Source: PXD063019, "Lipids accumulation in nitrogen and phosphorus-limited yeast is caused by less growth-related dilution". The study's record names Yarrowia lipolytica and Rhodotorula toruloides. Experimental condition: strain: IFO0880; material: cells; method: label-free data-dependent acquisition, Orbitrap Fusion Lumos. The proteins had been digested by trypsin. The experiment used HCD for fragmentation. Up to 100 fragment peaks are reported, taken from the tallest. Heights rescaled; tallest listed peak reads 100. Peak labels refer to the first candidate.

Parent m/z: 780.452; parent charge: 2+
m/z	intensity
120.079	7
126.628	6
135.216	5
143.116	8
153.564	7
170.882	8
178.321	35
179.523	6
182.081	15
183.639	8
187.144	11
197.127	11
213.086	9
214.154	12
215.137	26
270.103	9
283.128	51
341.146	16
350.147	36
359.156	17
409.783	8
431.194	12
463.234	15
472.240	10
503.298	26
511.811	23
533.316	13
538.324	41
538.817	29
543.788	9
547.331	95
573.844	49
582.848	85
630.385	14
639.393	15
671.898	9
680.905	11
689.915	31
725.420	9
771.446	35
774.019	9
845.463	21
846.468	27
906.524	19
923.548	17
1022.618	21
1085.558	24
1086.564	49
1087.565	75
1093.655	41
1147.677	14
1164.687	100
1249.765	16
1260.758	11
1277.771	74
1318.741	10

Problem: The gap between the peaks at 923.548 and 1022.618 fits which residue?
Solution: The difference is 99.070, which corresponds to valine (V), residue mass 99.068.

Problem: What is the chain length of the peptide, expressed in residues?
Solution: Its length is 14 residues.

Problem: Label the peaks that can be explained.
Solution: b11 at 1164.687, b10(2+) at 547.331, b11(2+) at 582.848, b12 at 1277.771, y2 at 283.128, b11-H2O(2+) at 573.844, b10-H2O(2+) at 538.324, b10 at 1093.655, p-H2O(2+) at 771.446, b13(2+) at 689.915, b10-NH3(2+) at 538.817, b9-NH3(2+) at 503.298, int LT at 215.137, b9(2+) at 511.811, b9 at 1022.618, b8-NH3 at 906.524, b8 at 923.548, b12(2+) at 639.393, y1 at 182.081, b12-H2O(2+) at 630.385, a2 at 214.154, b12-NH3 at 1260.758, int LT-CO at 187.144, int PV at 197.127, b13-H2O(2+) at 680.905, y12 at 1318.741

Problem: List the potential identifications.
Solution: QIVVRPVMVAALTY
Posterior probability: 0.99
Could also be: none in contention

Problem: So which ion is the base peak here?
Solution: The peak at m/z 1164.687 belongs to b11, i.e. the first 11 residues (QIVVRPVMVAA), charge 1+.

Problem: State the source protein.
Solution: dihydrolipoyllysine-residue succinyltransferase (AAT19DRAFT_12116, A0A2T0AFC5, Rhodotorula toruloides), residues 401 to 414.

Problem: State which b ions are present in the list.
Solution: b8, b9, b10, b11, b12 and b13.